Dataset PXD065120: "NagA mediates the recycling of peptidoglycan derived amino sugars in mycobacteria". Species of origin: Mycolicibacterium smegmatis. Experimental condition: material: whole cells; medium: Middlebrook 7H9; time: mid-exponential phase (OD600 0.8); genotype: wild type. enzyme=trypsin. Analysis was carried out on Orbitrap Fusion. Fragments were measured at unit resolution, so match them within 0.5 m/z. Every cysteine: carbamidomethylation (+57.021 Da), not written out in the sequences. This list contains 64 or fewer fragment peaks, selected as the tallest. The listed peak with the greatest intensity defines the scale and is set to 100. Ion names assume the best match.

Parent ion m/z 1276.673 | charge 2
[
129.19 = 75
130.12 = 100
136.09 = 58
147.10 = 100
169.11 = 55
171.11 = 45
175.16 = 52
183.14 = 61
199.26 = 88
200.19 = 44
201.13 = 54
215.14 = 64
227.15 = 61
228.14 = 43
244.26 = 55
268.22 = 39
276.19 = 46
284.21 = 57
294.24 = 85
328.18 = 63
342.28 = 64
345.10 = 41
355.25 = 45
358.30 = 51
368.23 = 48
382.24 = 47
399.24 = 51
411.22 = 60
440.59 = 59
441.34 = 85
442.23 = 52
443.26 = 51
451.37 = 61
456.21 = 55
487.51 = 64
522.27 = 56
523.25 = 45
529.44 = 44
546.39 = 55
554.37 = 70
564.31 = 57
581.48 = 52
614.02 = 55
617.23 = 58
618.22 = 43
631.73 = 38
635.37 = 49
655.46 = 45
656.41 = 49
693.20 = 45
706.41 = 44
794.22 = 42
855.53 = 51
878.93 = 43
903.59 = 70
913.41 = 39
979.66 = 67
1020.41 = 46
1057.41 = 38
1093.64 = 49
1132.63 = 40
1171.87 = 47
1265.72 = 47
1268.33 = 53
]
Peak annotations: immonium Y at 136.09; y1 at 147.10; a2 at 199.26; b2 at 227.15; y2-18 at 276.19; y2 at 294.24; b3 at 342.28; y3 at 441.34; y4 at 554.37; y5 at 655.46; y7 at 855.53
Best hit: IIDTYAAATQHVDQGLSLTLFFK, 90%
Modifications: none; Chemical formula: C118H182N28O35; From protein: Ribonucleoside-diphosphate reductase subunit alpha 1 (nrdE1, P0CG99); Organism: Mycolicibacterium smegmatis; Measured neutral mass: 2551.331 Da; Order not fixed by the main ion series: T4-L16, S17-L18